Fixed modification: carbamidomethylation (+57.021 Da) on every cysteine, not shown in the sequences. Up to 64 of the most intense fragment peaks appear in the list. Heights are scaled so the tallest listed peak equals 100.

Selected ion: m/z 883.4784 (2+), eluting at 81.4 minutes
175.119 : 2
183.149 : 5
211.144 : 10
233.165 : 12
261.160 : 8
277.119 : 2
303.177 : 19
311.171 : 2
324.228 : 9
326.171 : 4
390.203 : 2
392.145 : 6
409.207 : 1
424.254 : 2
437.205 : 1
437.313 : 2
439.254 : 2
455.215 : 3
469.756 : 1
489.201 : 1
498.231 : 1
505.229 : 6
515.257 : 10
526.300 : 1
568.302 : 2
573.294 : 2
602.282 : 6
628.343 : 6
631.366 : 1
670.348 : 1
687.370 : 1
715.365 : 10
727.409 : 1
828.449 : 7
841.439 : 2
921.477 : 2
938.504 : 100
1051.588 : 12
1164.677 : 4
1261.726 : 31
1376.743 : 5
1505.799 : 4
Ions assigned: 175.119 y(1) +R; 303.177 y(2) +Q; 515.257 y(4) +PD; 628.343 y(5) +L; 727.409 y(6) +V; 938.504 y(8) +PN; 469.756 y(8)++; 1051.588 y(9) +I; 526.300 y(9)++; 1164.677 y(10) +I; 1261.726 y(11) +P; 631.366 y(11)++; 1376.743 y(12) +D; 1505.799 y(13) +E; 261.160 b(2) +IF; 390.203 b(3) +E; 505.229 b(4) +D; 602.282 b(5) +P; 715.365 b(6) +I; 828.449 b(7) +I; 498.231 y(4)-NH3; 921.477 y(8)-NH3; 233.165 a(2); 687.370 a(6); 183.149 internal PI-CO; 211.144 internal PI; 277.119 internal FE; 311.171 internal PNV; 324.228 internal PII; 326.171 internal DPI; 392.145 internal FED; 424.254 internal IPNV; 439.254 internal DPII; 455.215 internal EDPI; 489.201 internal FEDP
Best hit: IFEDPIIPNVLPDQR (99%)
Chemical formula: C81H128N20O24
Calculated mass: 1764.9410 Da
Cleavages seen: 11 of 14
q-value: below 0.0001
Protein match: Aminoglycoside phosphotransferase domain-containing protein (SMACR_00446, A0A8S8ZSL1)
Species: Sordaria macrospora
Stretches of unproven order: I1-F2, P8-N9, P12-D13

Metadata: Organism of origin: Sordaria macrospora. Sample conditions: strain: R19027 (wild type); genotype: wild type; genome: PRJNA391581; material: mycelium; time: 7 days; medium: BMM liquid medium; method: trypsin digestion, pH 8. Digestion of the proteins employed trypsin.